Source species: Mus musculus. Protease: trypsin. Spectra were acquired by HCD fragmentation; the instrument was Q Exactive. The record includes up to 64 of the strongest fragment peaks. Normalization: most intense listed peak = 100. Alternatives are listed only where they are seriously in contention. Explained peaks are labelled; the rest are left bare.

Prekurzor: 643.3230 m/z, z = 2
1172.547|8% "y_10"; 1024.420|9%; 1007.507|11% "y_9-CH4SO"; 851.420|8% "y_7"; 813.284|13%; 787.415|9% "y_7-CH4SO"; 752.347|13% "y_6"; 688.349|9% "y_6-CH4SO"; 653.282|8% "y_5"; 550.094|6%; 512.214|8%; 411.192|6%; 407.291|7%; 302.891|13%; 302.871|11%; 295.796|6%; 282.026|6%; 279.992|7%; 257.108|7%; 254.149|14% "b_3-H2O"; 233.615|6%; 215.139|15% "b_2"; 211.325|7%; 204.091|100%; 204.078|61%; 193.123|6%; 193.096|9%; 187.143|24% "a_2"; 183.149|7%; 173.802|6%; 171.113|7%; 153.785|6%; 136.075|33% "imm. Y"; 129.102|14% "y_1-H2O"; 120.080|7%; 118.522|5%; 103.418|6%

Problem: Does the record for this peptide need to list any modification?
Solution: Yes; oxidation on M8 and deamidation on Q9.

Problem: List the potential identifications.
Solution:
* ITGYVVEM(ox)Q(deam)TK: high

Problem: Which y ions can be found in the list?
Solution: y5, y6, y7 and y10.

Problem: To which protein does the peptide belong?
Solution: Titin (Ttn, A2ASS6), residues 27116 to 27126.

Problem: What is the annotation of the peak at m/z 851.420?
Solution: Ion y_7 is the peak at m/z 851.420: the last 7 residues (VVEMQTK), charge 1+.